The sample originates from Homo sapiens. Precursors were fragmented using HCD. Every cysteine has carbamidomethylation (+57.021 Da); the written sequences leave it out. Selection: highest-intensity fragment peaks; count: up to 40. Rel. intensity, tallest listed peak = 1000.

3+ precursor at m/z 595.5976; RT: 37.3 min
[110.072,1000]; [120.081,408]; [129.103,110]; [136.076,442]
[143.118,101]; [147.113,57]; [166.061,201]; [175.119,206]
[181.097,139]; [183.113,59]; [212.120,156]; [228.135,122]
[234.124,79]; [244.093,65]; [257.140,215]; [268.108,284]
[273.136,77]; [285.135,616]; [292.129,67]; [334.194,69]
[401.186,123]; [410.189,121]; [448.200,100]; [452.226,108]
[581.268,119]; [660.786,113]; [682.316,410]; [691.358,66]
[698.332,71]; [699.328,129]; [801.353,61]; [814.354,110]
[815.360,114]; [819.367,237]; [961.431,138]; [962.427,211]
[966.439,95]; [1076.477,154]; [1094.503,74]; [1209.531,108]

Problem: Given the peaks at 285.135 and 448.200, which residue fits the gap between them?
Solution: Between the peaks lies a gap of 163.065, matching tyrosine (Y), for which the residue mass is 163.063.

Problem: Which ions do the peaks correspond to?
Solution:
y1 +R: 175.119
y3 +YN: 452.226
y4 +E: 581.268
y5 +T: 682.316
y6 2+ +H: 410.189
y7 +F: 966.439
y9 +GA: 1094.503
y10 +D: 1209.531
b2 +FH: 285.135
b3 +Y: 448.200
y6-H2O 2+: 401.186
y11-NH3 2+: 660.786
a2: 257.140
int. QD: 244.093
int. YQ: 292.129
immonium H: 110.072
immonium F: 120.081
immonium Y: 136.076

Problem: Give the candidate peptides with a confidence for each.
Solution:
* FHYQDGAFHTEYNR - 0.99